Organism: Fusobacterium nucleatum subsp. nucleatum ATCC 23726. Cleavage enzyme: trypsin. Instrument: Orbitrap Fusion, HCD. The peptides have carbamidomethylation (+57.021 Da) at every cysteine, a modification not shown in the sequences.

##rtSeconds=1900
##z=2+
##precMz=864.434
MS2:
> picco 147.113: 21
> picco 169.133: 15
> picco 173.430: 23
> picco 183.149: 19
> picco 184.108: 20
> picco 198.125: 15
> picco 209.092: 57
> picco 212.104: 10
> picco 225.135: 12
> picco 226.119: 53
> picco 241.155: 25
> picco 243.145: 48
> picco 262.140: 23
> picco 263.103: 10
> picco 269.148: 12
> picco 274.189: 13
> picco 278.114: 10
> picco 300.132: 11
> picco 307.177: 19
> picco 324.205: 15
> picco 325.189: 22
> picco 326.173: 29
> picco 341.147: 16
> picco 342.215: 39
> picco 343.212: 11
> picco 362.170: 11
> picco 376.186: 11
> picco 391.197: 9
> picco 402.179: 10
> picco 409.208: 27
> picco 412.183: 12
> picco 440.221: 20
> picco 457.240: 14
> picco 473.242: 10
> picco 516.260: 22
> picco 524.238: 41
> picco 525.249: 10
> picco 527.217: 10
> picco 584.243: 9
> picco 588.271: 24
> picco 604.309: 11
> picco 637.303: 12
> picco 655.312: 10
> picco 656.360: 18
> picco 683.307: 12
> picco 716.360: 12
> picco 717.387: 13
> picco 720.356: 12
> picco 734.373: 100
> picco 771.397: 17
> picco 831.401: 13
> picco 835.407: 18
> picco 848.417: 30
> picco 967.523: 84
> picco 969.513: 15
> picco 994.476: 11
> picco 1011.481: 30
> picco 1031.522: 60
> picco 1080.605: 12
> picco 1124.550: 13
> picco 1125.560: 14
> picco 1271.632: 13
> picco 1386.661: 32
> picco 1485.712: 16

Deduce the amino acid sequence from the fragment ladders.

Precursor m/z = 864.434, charge = 2+, neutral mass = 1726.853 Da.

Take water plus a proton (19.018) as the start and read the y series from the C-terminus:
y1 147.113: +128.095 = K
y2 262.140: +115.027 = D
y3 409.208: +147.068 = F
y4 524.238: +115.030 = D
y6 734.373: +210.135 = perhaps L/I + P (order unknown)
y7 848.417: +114.044 = N
y8 1011.481: +163.064 = Y
y9 1124.550: +113.069 = L/I
y10 1271.632: +147.082 = F
y11 1386.661: +115.029 = D
y12 1485.712: +99.051 = V
Subtracting the last y ion from MH+: 242.15 = perhaps K + N (order unknown)

We read the b series from the N-terminus, starting from a proton (1.007):
b2 243.145: +242.138 = perhaps E + L/I, or K + N (order unknown)
b3 342.215: +99.070 = V
b4 457.240: +115.025 = D
b5 604.309: +147.069 = F
b6 717.387: +113.078 = L/I

These steps get as far as [242.138]VDFLYN[210.135]DFDK, leaving the gaps open. Leu and Ile weigh the same, so both are written L.

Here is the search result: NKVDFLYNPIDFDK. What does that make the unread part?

242.138: NK, 242.138 by calculation
210.135: PI, 210.137 by calculation
Total: 1726.857 Da calculated, 1726.853 Da from the precursor.

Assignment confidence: near certain
Annotated peaks:
| m/z | ion |
|---|---|
| 147.11 | y1+ |
| 262.14 | y2+ |
| 409.21 | y3+ |
| 524.24 | y4+ |
| 734.37 | y6+ |
| 848.42 | y7+ |
| 1011.48 | y8+ |
| 1124.55 | y9+ |
| 1271.63 | y10+ |
| 1386.66 | y11+ |
| 1485.71 | y12+ |
| 243.15 | b2+ |
| 342.22 | b3+ |
| 457.24 | b4+ |
| 604.31 | b5+ |
| 717.39 | b6+ |
| 391.20 | y3-H2O+ |
| 716.36 | y6-H2O+ |
| 225.14 | b2-H2O+ |
| 226.12 | b2-NH3+ |
| 324.21 | b3-H2O+ |
| 325.19 | b3-NH3+ |
| 184.11 | int. NP-CO |
| 212.10 | int. NP |
| 263.10 | int. DF |
| 278.11 | int. YN |
| 326.17 | int. PID |
| 362.17 | int. VDF |
| 376.19 | int. DFL |
| 473.24 | int. PIDF |
| 588.27 | int. PIDFD |
| 1125.56 | y9+ isotope |